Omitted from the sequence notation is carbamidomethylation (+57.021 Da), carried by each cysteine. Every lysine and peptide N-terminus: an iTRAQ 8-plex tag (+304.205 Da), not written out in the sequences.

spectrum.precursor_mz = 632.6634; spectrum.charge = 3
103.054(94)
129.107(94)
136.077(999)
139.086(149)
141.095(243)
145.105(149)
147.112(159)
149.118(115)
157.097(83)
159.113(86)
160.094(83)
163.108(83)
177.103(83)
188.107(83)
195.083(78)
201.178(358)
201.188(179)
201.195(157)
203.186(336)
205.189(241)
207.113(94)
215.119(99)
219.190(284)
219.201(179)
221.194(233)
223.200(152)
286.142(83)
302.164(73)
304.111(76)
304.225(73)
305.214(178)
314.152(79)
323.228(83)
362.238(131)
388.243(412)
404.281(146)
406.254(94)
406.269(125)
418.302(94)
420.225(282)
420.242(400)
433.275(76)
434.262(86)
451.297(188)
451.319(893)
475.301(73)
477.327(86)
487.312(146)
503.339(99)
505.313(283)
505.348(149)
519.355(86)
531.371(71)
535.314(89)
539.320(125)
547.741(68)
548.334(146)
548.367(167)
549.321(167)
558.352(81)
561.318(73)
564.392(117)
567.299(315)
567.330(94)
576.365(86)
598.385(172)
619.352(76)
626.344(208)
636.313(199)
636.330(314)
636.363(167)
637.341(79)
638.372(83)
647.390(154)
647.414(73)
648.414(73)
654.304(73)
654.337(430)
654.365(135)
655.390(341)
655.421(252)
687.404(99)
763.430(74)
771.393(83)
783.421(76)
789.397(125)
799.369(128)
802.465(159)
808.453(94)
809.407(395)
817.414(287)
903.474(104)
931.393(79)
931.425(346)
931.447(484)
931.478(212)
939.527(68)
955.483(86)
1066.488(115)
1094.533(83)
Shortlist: {"DFSYNYFGFK": 0.99}
Formula: C78[13C]14H126N18[15N]2O23
Calculated monoisotopic mass: 1894.9715 Da
Intensity explained: 31%
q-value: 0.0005
Measured neutral mass: 1894.968 Da
Ions assigned: 451.319 y1, 598.385 y2, 655.421 y3, 802.465 y4, 420.242 b1, 567.299 b2, 654.337 b3, 817.414 b4, 931.447 b5, 638.372 y3-NH3, 636.330 b3-H2O, 539.320 a2, 626.344 a3, 136.077 imm Y, 305.214 cleaved tag

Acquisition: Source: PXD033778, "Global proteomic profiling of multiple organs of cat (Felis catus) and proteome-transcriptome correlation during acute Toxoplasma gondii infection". The sample was taken from Felis catus. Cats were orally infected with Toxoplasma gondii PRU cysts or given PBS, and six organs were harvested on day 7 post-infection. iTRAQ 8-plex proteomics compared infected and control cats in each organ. Sample conditions: time: 7 days post-infection. Cleavage enzyme: trypsin. Note that the instrument was TripleTOF 5600.